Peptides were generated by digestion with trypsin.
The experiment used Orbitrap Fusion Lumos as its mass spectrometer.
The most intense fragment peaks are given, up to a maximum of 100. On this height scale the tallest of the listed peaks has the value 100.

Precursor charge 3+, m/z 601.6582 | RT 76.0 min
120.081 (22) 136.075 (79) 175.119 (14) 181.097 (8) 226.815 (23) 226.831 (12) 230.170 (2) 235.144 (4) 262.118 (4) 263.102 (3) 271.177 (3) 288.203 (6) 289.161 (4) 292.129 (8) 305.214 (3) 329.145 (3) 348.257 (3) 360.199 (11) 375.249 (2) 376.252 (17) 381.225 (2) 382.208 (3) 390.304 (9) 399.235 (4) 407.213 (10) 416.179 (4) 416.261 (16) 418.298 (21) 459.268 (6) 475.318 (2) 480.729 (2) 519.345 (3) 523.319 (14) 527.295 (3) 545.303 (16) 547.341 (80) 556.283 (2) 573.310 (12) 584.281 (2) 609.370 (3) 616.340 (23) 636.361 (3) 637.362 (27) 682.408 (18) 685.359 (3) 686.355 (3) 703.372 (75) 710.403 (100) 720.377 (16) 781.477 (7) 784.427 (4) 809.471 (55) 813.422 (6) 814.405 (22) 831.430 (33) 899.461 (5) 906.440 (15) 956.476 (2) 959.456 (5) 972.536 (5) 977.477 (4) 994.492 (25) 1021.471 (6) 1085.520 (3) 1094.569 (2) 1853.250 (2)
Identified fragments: y1 +R (175.119) | y2 +L (288.203) | y3 +Q (416.261) | y4 +E (545.303) | y5 +A (616.340) | y6 +S (703.372) | y7 +Q (831.430) | y8 +Y (994.492) | b1 +[TMTpro]-I (418.298) | b2 +E (547.341) | b3 +Y (710.403) | b4 +V (809.471) | b5 +Y (972.536) | y2-NH3 (271.177) | y3-NH3 (399.235) | y4-H2O (527.295) | y6-H2O (685.359) | y7-H2O (813.422) | y7-NH3 (814.405) | y7-H2O++ (407.213) | a1 (390.304) | a2 (519.345) | a3 (682.408) | a4 (781.477) | internal-YQ (292.129) | internal-AEQ (329.145) | internal-QSAE (416.179) | immonium Y (136.075) | intact tag (305.214)
Possible identities:
* [TMTpro]-IEYVYQSAEQLR (secure, 99%)
Formula: C75[13C]7H128N18[15N]2O25
Mass error: -0.4 ppm
Explained intensity: 71%
Bond coverage: 11 of 11
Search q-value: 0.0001
Observed mass: 1801.953 Da
Residues whose order the peaks leave open: none
Looks chimeric with: [TMTpro]-AFNFDGEFNVANR [z=3] - y2 (289.161) | y3 (360.199) | y4 (459.268) | b2 (523.319) | y5 (573.310) | b3 (637.362) | y6 (720.377) | b4 (784.427) | b5 (899.461) | y8 (906.440) | b6 (956.476) | y9 (1021.471) | b7 (1085.520)